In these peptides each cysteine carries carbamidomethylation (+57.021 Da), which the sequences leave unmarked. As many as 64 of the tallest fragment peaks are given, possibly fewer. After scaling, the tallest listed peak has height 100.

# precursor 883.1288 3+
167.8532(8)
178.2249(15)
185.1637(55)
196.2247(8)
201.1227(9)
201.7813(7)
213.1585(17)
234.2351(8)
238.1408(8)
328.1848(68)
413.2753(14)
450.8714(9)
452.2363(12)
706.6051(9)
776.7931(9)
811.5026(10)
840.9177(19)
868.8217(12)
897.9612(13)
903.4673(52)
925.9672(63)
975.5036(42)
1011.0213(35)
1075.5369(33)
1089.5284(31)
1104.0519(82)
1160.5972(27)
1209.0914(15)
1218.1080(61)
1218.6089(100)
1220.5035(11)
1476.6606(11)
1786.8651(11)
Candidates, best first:
1. LVDIGEAVGIVAAQSIGEPGTQLTMR with a sodium ion in place of a proton (+21.982 Da); the site is not settled, 40%
Fragment annotation:
a2	185.1637
int(SI)	201.1227
b2	213.1585
b3	328.1848
y8++	452.2363
y16++	840.9177
y8	903.4673
y18++	925.9672
y19++	975.5036
y20++	1011.0213
y21++	1075.5369
y22++	1104.0519
y23++	1160.5972
y24-H2O++	1209.0914
y24++	1218.1080
y24++ iso1	1218.6089

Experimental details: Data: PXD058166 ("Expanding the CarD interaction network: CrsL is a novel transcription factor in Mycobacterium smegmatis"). The material is from Mycolicibacterium smegmatis. Conditions of this sample: material: cells; genotype: CarD-FLAG; treatment: anhydrotetracycline induction; dose: 1 ng/mL anhydrotetracycline; time: stationary phase (24 h); medium: Middlebrook 7H9 with 0.2% glycerol and 0.05% Tween 80; extract: anti-FLAG immunoprecipitation eluate. The enzyme used for digestion was trypsin. Acquisition details: instrument Orbitrap Fusion Lumos, fragmentation HCD.